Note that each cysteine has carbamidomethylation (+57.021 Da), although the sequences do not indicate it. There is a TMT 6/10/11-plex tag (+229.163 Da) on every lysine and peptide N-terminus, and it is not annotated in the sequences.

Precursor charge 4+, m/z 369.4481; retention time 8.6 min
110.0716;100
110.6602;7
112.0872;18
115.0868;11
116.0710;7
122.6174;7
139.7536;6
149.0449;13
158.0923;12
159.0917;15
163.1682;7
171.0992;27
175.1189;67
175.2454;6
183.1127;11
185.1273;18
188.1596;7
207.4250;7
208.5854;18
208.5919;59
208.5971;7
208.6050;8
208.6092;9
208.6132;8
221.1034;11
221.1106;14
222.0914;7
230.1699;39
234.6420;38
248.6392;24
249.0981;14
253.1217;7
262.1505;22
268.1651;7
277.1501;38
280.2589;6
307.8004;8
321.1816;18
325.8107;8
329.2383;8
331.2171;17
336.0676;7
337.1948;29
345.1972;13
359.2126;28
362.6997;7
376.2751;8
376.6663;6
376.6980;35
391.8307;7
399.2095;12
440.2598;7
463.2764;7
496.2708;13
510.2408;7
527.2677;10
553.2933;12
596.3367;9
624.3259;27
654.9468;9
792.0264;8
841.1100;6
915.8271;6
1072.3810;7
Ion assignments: {"110.0716": "immonium H", "112.0872": "immonium R-NH3", "158.0923": "y1-NH3", "175.1189": "y1", "230.1699": "cleaved tag", "248.6392": "b2(2+)", "262.1505": "y2", "277.1501": "b3(2+)", "331.2171": "a1", "359.2126": "b1", "376.6980": "b5(2+)", "399.2095": "y3", "496.2708": "b2", "510.2408": "y4-NH3", "527.2677": "y4", "553.2933": "b3", "596.3367": "a4", "624.3259": "b4"}
Possible sequences:
1) EHGAQVPQHSR | 0.99
Matched intensity: 48% | Cleavages seen: 9 of 10 | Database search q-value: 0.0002 | Source protein: Unconventional myosin-VIIb (MYO7B, Q6PIF6) | Location: 1051-1061 | Protein's organism: Homo sapiens | Stretches of unproven order: V6-P7

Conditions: The sample originates from Homo sapiens. Conditions of this sample: run type: fraction series; material: cells; fraction: 1. Proteolysis: trypsin. Data were collected with HCD fragmentation on Q Exactive HF.